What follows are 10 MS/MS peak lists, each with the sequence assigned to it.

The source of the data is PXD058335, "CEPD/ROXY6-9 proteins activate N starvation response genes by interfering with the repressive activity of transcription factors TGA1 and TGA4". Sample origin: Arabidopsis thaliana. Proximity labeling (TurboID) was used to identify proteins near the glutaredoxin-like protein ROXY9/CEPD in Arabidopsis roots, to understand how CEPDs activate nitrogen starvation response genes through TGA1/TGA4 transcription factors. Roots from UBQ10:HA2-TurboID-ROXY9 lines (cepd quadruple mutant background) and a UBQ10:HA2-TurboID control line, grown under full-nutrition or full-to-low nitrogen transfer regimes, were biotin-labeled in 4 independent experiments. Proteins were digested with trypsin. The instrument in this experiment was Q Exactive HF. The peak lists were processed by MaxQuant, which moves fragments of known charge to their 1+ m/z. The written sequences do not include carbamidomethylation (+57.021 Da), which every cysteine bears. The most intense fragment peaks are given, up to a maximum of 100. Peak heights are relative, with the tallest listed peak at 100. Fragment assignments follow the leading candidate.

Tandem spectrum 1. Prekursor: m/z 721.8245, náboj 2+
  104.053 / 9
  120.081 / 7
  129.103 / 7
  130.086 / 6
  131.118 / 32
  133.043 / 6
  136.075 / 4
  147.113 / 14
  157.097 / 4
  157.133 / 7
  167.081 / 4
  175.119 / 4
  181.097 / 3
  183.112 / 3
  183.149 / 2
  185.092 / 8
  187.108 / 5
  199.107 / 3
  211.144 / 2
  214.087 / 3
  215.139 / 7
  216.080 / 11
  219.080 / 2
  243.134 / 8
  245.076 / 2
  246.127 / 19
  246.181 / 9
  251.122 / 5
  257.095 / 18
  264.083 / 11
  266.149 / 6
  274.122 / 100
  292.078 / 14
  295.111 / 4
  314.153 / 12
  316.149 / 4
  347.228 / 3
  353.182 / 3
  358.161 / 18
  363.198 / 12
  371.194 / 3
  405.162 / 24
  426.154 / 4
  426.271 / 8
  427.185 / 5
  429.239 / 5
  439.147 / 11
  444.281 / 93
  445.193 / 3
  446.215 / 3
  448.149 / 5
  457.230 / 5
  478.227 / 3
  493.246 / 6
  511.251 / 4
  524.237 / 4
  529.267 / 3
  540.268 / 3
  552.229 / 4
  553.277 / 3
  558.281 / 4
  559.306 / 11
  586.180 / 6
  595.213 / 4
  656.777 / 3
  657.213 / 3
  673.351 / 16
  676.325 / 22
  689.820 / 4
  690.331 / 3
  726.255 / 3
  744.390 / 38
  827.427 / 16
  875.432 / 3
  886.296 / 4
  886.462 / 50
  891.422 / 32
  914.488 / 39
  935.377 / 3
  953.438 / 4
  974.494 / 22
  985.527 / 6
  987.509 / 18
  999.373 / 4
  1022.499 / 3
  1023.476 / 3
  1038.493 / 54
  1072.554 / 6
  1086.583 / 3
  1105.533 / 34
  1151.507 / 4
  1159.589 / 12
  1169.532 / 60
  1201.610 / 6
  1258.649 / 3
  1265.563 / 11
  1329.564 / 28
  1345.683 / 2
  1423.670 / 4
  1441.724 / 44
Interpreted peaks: 147.11 is y1 | 246.18 is y2 | 347.23 is y3 | 444.28 is y4 | 559.31 is y5 | 673.35 is y6 | 744.39 is y7 | 891.42 is y8 | 446.22 is y8^2 | 1038.49 is y9 | 1169.53 is y10 | 1329.56 is y11 | 274.12 is b2 | 405.16 is b3 | 552.23 is b4 | 999.37 is b8 | 129.10 is y1-H2O | 130.09 is y1-NH3 | 426.27 is y4-H2O | 827.43 is y8-CH4SO | 974.49 is y9-CH4SO | 1105.53 is y10-CH4SO | 1265.56 is y11-CH4SO | 656.78 is y11-NH3^2 | 935.38 is b8-CH4SO | 246.13 is a2 | 524.24 is a4 | 181.10 is int. PT-H2O | 199.11 is int. PT | 219.08 is int. M(+15.99)A | 264.08 is int. CM-CO | 292.08 is int. CM | 295.11 is int. FM(+15.99) | 426.15 is int. MFM(+15.99) | 439.15 is int. CMF | 448.15 is int. M(+15.99)AND | 586.18 is int. CMFM(+15.99) | 104.05 is imm(M) | 120.08 is imm(F) | 133.04 is imm(C(cam))
Proposed peptide: ICMFM(+15.99)ANDPTVK
Match confidence: 99%

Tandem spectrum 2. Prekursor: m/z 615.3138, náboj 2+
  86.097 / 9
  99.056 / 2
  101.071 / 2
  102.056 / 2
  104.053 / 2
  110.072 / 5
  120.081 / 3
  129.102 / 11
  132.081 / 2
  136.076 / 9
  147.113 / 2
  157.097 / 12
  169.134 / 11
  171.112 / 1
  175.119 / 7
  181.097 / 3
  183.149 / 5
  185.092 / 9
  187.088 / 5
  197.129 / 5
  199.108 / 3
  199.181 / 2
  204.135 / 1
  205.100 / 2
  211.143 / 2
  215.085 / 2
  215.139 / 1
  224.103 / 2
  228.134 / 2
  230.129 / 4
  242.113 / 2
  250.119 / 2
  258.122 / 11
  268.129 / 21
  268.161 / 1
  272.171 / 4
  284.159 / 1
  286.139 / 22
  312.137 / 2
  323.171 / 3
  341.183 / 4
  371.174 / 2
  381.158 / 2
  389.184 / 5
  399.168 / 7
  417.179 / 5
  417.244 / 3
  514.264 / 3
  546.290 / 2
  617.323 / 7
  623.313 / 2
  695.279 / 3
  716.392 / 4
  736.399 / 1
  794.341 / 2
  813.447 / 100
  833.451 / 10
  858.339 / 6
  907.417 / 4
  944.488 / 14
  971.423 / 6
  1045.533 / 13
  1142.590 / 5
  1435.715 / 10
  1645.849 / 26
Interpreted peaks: 175.12 is y1 | 417.24 is y3 | 546.29 is y4 | 617.32 is y5 | 716.39 is y6 | 813.45 is y7 | 944.49 is y8 | 1045.53 is y9 | 1142.59 is y10 | 185.09 is b2 | 286.14 is b3 | 417.18 is b4 | 514.26 is y9-H2O^2 | 268.13 is b3-H2O | 399.17 is b4-H2O | 157.10 is a2 | 389.18 is a4 | 169.13 is int. PV-CO | 171.11 is int. VA | 181.10 is int. PT-H2O | 197.13 is int. PV | 199.11 is int. PT | 86.10 is imm(L/I) | 102.06 is imm(E) | 104.05 is imm(M)
Proposed peptide: SPTMPVAELER
Match confidence: 99%

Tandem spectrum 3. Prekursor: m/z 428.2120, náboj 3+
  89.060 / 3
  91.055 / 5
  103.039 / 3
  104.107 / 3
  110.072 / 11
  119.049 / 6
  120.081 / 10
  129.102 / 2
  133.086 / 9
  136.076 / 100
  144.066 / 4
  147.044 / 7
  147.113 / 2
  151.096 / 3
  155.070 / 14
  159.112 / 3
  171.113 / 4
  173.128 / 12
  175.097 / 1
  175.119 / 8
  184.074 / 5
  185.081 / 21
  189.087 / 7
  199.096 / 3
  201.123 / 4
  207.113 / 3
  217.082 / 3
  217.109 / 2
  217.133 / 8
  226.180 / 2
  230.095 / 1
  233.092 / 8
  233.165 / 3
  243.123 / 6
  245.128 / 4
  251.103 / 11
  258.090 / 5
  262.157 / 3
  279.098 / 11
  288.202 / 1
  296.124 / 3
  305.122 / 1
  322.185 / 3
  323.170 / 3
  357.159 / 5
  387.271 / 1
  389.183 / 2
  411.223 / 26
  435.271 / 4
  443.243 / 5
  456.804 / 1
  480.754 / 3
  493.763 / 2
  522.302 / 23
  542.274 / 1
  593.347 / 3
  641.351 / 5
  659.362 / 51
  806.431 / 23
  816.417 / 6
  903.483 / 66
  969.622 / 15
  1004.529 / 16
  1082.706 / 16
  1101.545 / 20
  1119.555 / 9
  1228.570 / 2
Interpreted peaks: 175.12 is y1 | 322.19 is y2 | 435.27 is y3 | 522.30 is y4 | 659.36 is y5 | 806.43 is y6 | 903.48 is y7 | 1004.53 is y8 | 1119.56 is y9 | 279.10 is b2 | 641.35 is y5-H2O | 443.24 is y7-H2O^2 | 493.76 is y8-H2O^2 | 1101.55 is y9-H2O | 251.10 is a2 | 173.13 is int. SL-CO | 189.09 is int. DT-CO | 201.12 is int. SL | 217.08 is int. DT | 217.13 is int. PF-CO | 245.13 is int. PF | 110.07 is imm(H) | 120.08 is imm(F) | 136.08 is imm(Y)
Proposed peptide: YDTPFHSLFR
Match confidence: 99%

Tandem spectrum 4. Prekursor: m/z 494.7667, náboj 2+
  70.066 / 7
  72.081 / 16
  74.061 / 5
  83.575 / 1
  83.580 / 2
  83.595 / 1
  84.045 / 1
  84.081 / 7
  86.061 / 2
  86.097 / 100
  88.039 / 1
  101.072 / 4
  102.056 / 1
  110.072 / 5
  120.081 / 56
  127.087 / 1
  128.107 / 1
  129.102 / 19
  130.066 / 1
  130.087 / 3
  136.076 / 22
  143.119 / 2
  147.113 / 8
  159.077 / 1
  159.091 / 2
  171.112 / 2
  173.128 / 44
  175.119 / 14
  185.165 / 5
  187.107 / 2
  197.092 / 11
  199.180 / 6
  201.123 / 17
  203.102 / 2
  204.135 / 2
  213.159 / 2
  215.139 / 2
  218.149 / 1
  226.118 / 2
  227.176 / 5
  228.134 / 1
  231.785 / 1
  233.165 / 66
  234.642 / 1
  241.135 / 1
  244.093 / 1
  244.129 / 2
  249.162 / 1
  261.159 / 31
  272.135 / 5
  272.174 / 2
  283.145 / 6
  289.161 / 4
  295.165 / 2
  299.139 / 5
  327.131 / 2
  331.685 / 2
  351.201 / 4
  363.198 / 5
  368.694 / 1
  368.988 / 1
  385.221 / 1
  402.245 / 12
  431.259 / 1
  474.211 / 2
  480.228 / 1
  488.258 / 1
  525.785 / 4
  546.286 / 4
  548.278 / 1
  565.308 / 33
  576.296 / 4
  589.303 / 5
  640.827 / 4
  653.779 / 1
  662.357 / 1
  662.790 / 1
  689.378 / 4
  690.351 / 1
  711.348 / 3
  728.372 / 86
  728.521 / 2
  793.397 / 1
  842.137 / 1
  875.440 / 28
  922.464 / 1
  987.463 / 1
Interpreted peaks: 175.12 is y1 | 289.16 is y2 | 402.25 is y3 | 565.31 is y4 | 728.37 is y5 | 875.44 is y6 | 261.16 is b2 | 272.14 is y2-NH3 | 385.22 is y3-NH3 | 548.28 is y4-NH3 | 711.35 is y5-NH3 | 233.17 is a2 | 228.13 is int. IN | 299.14 is int. YY-CO | 327.13 is int. YY | 86.10 is imm(L/I) | 120.08 is imm(F) | 136.08 is imm(Y)
Proposed peptide: IFYYINR
Match confidence: 99%

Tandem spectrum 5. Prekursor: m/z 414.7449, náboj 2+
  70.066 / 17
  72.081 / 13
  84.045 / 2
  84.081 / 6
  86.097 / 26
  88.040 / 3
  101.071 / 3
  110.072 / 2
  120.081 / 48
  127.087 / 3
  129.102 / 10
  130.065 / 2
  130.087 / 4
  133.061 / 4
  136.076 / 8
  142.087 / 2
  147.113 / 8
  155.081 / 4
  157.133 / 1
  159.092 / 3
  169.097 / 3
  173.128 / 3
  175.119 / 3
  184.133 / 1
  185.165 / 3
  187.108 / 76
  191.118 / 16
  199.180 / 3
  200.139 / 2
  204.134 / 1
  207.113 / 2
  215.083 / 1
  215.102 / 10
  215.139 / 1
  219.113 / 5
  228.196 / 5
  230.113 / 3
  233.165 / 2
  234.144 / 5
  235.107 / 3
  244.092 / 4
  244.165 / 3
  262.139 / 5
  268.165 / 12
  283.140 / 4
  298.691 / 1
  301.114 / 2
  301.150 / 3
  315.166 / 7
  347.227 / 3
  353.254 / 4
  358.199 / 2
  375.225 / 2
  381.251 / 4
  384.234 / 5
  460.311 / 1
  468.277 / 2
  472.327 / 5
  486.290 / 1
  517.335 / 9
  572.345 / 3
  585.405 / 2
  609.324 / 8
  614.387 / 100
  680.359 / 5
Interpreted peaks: 147.11 is y1 | 234.14 is y2 | 347.23 is y3 | 460.31 is y4 | 517.34 is y5 | 614.39 is y6 | 215.10 is b2 | 129.10 is y1-H2O | 130.09 is y1-NH3 | 298.69 is y6-H2O^2 | 88.04 is a1 | 187.11 is a2 | 127.09 is int. PG-CO | 155.08 is int. PG | 268.17 is int. PGL | 381.25 is int. PGLI | 468.28 is int. PGLIS | 70.07 is imm(P) | 72.08 is imm(V) | 84.08 is imm(K-NH3) | 86.10 is imm(L/I)
Proposed peptide: DVPGLISK
Match confidence: 99%

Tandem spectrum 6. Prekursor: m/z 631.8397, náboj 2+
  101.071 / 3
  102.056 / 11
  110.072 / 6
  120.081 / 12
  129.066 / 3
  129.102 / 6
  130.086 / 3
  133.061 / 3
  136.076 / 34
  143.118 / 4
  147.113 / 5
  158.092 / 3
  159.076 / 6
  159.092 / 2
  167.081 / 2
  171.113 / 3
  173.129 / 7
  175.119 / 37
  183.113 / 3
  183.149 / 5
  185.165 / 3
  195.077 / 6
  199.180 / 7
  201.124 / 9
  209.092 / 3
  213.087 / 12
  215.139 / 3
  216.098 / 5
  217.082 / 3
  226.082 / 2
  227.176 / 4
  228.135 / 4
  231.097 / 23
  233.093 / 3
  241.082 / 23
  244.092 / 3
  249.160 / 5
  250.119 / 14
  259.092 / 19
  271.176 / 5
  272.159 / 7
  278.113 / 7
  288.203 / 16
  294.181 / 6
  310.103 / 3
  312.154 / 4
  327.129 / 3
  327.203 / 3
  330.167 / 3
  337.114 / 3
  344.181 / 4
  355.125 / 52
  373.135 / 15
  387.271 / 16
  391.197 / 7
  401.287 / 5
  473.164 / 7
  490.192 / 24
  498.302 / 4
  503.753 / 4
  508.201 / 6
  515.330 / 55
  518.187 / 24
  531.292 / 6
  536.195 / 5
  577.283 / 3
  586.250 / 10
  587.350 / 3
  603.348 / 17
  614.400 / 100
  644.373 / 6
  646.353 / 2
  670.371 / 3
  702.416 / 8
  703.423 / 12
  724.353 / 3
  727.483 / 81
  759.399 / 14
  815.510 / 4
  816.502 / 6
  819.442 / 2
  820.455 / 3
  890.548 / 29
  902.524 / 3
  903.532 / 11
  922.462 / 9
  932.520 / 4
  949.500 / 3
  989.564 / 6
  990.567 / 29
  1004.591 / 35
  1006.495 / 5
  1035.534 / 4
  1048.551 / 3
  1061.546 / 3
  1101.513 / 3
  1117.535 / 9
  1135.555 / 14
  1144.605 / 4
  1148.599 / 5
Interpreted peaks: 175.12 is y1 | 288.20 is y2 | 387.27 is y3 | 515.33 is y4 | 614.40 is y5 | 727.48 is y6 | 890.55 is y7 | 1004.59 is y8 | 259.09 is b2 | 373.14 is b3 | 536.20 is b4 | 158.09 is y1-NH3 | 271.18 is y2-NH3 | 498.30 is y4-NH3 | 241.08 is b2-H2O | 355.13 is b3-H2O | 518.19 is b4-H2O | 102.06 is a1 | 231.10 is a2 | 508.20 is a4 | 216.10 is int. EN-CO | 226.08 is int. EN-H2O | 228.14 is int. VQ | 244.09 is int. EN | 250.12 is int. NY-CO | 278.11 is int. NY | 327.20 is int. VQV | 391.20 is int. NYL | 101.07 is imm(Q) | 136.08 is imm(Y)
Proposed peptide: EENYLVQVIR
Match confidence: 99%

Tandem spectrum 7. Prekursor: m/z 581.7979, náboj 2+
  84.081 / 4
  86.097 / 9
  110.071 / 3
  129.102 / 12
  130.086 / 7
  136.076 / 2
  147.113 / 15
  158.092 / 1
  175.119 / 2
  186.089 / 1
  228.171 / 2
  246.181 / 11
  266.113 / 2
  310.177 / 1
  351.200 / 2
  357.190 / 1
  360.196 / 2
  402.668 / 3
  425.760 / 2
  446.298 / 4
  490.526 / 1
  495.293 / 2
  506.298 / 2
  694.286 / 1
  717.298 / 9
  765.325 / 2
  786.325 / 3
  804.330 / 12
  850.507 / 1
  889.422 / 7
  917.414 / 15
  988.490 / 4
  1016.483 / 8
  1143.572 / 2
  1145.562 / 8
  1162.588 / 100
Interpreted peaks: 147.11 is y1 | 246.18 is y2 | 446.30 is y4 | 357.19 is b3 | 717.30 is b6 | 804.33 is b7 | 402.67 is b7^2 | 917.41 is b8 | 1016.48 is b9 | 129.10 is y1-H2O | 130.09 is y1-NH3 | 228.17 is y2-H2O | 786.33 is b7-H2O | 889.42 is a8 | 988.49 is a9 | 1162.59 is p | 84.08 is imm(K-NH3) | 86.10 is imm(L/I)
Proposed peptide: RAENMDSIVK
Match confidence: 99%

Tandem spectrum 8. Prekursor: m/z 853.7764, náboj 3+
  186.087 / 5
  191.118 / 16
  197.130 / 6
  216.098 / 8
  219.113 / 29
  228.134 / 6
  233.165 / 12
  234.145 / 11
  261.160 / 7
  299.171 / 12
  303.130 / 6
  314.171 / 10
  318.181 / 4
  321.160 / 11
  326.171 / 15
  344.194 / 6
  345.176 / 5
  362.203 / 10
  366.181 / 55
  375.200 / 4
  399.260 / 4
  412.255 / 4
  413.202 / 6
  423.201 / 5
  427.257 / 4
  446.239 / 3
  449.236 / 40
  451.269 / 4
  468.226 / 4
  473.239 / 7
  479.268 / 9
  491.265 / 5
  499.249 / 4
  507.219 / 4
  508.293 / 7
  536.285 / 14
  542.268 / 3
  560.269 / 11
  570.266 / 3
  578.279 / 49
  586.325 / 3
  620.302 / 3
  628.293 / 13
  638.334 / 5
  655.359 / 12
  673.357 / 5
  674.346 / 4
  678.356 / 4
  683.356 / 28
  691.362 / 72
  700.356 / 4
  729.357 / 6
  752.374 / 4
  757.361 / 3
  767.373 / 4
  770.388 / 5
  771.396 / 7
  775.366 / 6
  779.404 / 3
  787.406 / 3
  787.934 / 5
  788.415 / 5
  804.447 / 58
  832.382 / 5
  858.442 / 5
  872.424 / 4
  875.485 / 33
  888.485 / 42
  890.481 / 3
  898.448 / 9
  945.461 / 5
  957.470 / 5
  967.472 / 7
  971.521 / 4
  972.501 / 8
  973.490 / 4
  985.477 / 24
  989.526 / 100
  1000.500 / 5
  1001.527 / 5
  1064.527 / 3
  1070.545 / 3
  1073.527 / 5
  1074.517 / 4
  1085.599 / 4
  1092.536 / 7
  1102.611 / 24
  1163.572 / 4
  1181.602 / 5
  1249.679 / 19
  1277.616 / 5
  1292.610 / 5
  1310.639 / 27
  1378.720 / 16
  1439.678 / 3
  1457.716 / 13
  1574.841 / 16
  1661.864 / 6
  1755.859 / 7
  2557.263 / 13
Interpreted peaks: 234.15 is y2 | 362.20 is y3 | 449.24 is y4 | 578.28 is y5 | 691.36 is y6 | 804.45 is y7 | 875.49 is y8 | 989.53 is y9 | 1102.61 is y10 | 1249.68 is y11 | 1378.72 is y12 | 1574.84 is y14 | 1661.86 is y15 | 219.11 is b2 | 366.18 is b3 | 479.27 is b4 | 536.29 is b5 | 683.36 is b6 | 770.39 is b7 | 898.45 is b8 | 985.48 is b9 | 1181.60 is b11 | 1310.64 is b12 | 1457.72 is b13 | 344.19 is y3-H2O | 345.18 is y3-NH3 | 560.27 is y5-H2O | 673.36 is y6-H2O | 971.52 is y9-H2O | 972.50 is y9-NH3 | 752.37 is b7-H2O | 967.47 is b9-H2O | 1064.53 is b10-H2O | 191.12 is a2 | 451.27 is a4 | 508.29 is a5 | 655.36 is a6 | 186.09 is int. NA | 197.13 is int. PV | 216.10 is int. SQ | 228.13 is int. IN | 233.17 is int. FL-CO | 261.16 is int. FL | 299.17 is int. INA | 303.13 is int. SQS | 318.18 is int. FLG | 326.17 is int. PVE | 375.20 is int. FIN | 412.26 is int. INAL | 413.20 is int. SPVE | 427.26 is int. ALIE | 446.24 is int. FINA | 473.24 is int. PVEF | 586.33 is int. PVEFI
Proposed peptide: AFFLGFSQSPVEFINALIESQSK
Match confidence: 99%

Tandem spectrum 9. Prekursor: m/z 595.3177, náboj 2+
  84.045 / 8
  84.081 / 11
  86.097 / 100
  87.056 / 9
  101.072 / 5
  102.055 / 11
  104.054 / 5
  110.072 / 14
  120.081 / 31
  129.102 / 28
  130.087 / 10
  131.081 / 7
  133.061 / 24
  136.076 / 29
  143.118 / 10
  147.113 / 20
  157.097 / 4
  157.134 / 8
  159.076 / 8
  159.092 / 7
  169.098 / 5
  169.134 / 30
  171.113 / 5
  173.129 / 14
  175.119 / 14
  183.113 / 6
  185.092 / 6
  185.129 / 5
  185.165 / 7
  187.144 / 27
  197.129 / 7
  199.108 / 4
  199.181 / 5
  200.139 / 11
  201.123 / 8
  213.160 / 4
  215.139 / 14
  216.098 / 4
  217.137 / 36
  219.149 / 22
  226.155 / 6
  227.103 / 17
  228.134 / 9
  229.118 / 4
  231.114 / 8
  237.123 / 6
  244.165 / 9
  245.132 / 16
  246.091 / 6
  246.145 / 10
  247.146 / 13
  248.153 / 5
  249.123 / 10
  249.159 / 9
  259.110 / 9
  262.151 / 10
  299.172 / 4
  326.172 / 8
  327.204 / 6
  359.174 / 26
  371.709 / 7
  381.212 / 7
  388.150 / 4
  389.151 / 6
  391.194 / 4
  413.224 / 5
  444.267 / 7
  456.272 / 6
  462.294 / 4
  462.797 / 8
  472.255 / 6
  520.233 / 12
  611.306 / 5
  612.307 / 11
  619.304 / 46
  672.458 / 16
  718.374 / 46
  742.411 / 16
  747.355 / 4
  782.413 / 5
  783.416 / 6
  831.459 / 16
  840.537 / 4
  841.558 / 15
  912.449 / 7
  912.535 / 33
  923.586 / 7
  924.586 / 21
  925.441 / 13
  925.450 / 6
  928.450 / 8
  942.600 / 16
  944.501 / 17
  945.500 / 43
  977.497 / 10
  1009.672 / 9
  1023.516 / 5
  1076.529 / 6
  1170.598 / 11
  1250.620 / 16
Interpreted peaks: 175.12 is y1 | 262.15 is y2 | 391.19 is y3 | 520.23 is y4 | 619.30 is y5 | 718.37 is y6 | 831.46 is y7 | 945.50 is y8 | 245.13 is b2 | 359.17 is b3 | 472.26 is b4 | 782.41 is b7-NH3 | 217.14 is a2 | 444.27 is a4 | 327.20 is int. NLV | 84.05 is imm(E-H2O) | 86.10 is imm(L/I) | 87.06 is imm(N) | 102.06 is imm(E) | 104.05 is imm(M)
Proposed peptide: LMNLVVEESR
Match confidence: 99%

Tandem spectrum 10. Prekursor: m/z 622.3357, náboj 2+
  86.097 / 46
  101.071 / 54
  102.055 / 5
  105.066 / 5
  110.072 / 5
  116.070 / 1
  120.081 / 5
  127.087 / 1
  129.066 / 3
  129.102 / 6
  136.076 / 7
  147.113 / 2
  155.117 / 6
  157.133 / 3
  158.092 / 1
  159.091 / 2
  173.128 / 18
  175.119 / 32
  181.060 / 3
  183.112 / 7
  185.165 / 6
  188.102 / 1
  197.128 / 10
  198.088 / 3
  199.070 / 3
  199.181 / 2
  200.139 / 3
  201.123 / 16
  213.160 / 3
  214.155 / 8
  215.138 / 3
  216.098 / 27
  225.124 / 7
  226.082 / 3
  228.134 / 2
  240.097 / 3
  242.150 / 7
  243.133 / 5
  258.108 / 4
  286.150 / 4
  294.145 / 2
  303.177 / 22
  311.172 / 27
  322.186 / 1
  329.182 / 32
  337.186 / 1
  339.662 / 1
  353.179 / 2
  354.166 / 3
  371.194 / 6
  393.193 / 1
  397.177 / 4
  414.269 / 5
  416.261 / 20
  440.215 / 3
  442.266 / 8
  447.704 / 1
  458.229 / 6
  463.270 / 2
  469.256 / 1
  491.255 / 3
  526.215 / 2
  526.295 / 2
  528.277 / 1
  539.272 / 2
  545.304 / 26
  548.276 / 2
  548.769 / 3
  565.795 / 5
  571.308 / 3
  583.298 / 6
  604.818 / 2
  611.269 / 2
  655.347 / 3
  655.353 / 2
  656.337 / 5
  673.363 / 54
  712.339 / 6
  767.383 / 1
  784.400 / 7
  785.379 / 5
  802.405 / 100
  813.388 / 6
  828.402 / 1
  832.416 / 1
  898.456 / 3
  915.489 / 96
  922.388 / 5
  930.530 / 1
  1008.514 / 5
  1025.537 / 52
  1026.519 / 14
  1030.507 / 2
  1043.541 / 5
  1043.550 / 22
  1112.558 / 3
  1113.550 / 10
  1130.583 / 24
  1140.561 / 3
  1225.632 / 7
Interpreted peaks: 175.12 is y1 | 303.18 is y2 | 416.26 is y3 | 545.30 is y4 | 673.36 is y5 | 337.19 is y5^2 | 802.41 is y6 | 915.49 is y7 | 1043.55 is y8 | 1130.58 is y9 | 565.80 is y9^2 | 201.12 is b2 | 329.18 is b3 | 442.27 is b4 | 571.31 is b5 | 828.40 is b7 | 158.09 is y1-NH3 | 286.15 is y2-NH3 | 528.28 is y4-NH3 | 655.35 is y5-H2O | 656.34 is y5-NH3 | 784.40 is y6-H2O | 785.38 is y6-NH3 | 393.19 is y6-NH3^2 | 898.46 is y7-NH3 | 1025.54 is y8-H2O | 1026.52 is y8-NH3 | 1113.55 is y9-NH3 | 183.11 is b2-H2O | 311.17 is b3-H2O | 173.13 is a2 | 414.27 is a4 | 188.10 is int. SQ-CO | 198.09 is int. SQ-H2O | 214.16 is int. QL-CO | 215.14 is int. LE-CO | 216.10 is int. SQ | 225.12 is int. LE-H2O | 240.10 is int. EQ-H2O | 242.15 is int. QL | 243.13 is int. LE | 258.11 is int. EQ | 353.18 is int. QLE-H2O | 371.19 is int. QLE | 86.10 is imm(L/I) | 101.07 is imm(Q) | 102.06 is imm(E)
Proposed peptide: LSQLEQELQR
Match confidence: 99%